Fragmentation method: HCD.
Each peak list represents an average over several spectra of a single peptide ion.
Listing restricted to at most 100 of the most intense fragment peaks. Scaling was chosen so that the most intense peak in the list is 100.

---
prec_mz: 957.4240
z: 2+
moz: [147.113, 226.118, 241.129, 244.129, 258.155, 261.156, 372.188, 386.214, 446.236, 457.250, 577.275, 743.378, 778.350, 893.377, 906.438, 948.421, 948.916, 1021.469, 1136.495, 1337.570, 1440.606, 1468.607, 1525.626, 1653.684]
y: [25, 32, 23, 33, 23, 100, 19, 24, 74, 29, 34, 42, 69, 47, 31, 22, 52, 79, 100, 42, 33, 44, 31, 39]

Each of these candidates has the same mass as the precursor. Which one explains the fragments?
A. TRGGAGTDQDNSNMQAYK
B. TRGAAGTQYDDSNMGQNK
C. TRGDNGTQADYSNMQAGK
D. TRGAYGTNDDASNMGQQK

B
Series b and y, matched ions: 3 for A, 17 for B, 2 for C and 3 for D.

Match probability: 99%
Marked peaks: y1+ = 147.113 | b2-NH3+ = 241.129 | y2-NH3+ = 244.129 | b2+ = 258.155 | y2+ = 261.156 | y3-NH3+ = 372.188 | b4+ = 386.214 | y4+ = 446.236 | b5+ = 457.250 | y5+ = 577.275 | b8+ = 743.378 | y7+ = 778.350 | y8+ = 893.377 | b9+ = 906.438 | p-H2O++ = 948.421 | p-NH3++ = 948.916 | b10+ = 1021.469 | b11+ = 1136.495 | b13+ = 1337.570 | a14+ = 1440.606 | b14+ = 1468.607 | b15+ = 1525.626 | b16+ = 1653.684